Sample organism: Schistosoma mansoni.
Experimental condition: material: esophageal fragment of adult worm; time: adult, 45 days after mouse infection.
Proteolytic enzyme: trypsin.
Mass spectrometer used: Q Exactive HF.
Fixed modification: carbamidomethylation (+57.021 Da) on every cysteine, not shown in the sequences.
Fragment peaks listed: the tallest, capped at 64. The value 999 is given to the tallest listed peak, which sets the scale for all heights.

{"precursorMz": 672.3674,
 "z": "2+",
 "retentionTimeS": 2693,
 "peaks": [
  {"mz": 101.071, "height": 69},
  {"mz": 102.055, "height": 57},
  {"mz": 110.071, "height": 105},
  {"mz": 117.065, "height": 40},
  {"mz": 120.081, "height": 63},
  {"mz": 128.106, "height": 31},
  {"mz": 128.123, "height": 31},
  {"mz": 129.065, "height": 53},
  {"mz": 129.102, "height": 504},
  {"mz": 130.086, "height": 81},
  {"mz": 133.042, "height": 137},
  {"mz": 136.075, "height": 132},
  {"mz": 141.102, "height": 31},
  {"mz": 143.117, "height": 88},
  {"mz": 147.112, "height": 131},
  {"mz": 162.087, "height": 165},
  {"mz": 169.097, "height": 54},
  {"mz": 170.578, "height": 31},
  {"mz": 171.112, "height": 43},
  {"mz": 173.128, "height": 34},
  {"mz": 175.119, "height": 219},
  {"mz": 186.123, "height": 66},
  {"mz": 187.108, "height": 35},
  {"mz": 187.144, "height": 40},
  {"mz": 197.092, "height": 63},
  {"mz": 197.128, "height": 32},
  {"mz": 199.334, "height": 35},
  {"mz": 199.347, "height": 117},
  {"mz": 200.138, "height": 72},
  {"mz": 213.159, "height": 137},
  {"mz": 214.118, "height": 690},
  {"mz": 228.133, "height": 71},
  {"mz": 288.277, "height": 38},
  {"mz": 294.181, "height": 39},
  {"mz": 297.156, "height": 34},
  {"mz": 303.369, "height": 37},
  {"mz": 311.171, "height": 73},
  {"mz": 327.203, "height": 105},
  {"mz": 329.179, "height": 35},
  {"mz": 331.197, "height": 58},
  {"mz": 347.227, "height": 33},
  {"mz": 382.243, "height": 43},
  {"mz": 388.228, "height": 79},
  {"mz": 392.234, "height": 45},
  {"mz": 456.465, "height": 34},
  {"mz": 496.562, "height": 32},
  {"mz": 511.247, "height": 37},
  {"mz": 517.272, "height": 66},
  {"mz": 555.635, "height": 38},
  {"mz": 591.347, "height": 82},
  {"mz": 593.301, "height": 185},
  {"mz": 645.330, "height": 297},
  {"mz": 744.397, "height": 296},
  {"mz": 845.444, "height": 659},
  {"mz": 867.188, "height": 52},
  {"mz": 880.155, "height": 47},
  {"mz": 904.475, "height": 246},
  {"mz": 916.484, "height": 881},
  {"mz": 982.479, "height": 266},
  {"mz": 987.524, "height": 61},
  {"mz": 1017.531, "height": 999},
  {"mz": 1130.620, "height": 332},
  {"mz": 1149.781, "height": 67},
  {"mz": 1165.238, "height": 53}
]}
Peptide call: VNLTATVQEAAAR (99%)
Modifications: none | Formula: C56H98N18O20 | Calculated mass: 1342.7205 Da | Neutral mass: 1342.720 Da
Annotation:
101.071  imm(Q)
102.055  imm(E)
175.119  y1+
186.123  a2+
197.092  b2-NH3+
200.138  int. NL-CO
214.118  b2+
228.133  int. NL
311.171  int. NLT-H2O
327.203  b3+
329.179  int. NLT
388.228  y4+
517.272  y5+
645.330  y6+
744.397  y7+
845.444  y8+
916.484  y9+
1017.531  y10+
1130.620  y11+